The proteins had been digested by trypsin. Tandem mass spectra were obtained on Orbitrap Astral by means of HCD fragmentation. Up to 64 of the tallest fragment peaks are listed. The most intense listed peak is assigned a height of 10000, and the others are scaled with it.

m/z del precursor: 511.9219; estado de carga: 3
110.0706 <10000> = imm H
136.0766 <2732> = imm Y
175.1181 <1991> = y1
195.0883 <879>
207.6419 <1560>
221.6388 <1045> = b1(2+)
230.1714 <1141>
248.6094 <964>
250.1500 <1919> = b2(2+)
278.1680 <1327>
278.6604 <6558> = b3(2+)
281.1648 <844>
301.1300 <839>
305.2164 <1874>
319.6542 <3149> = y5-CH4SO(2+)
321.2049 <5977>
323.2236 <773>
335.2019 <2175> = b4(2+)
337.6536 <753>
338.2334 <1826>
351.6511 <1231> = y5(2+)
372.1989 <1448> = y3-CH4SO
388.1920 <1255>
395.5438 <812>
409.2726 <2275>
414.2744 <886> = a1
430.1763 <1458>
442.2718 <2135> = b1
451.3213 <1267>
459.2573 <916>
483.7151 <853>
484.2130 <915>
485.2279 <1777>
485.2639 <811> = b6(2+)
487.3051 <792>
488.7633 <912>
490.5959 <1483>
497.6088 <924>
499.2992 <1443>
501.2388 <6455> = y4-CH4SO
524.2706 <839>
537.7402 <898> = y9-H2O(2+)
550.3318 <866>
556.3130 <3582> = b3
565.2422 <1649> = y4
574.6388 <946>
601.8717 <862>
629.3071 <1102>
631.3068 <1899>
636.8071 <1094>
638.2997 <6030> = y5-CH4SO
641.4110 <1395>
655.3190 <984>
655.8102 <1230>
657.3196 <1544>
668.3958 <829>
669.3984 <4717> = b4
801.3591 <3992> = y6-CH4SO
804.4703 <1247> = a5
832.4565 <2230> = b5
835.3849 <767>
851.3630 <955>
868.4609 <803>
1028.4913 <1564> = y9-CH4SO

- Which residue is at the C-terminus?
  R = arginine.

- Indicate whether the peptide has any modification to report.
  Yes, this peptide has a TMTpro tag on the N-terminus and oxidation on M9.

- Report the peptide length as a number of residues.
  It has 10 residues.

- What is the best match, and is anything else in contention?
  1) [TMTpro]-HGGLYHENM[Oxidation]R	firm

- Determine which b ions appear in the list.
  b1, b2, b3, b4, b5 and b6.

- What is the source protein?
  Complement factor H (CFH, P08603), residues 332 to 341.

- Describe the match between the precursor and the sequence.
  The deviation from the calculated m/z of 511.9232 is -2.6 ppm.

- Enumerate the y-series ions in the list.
  y1, y4 and y5.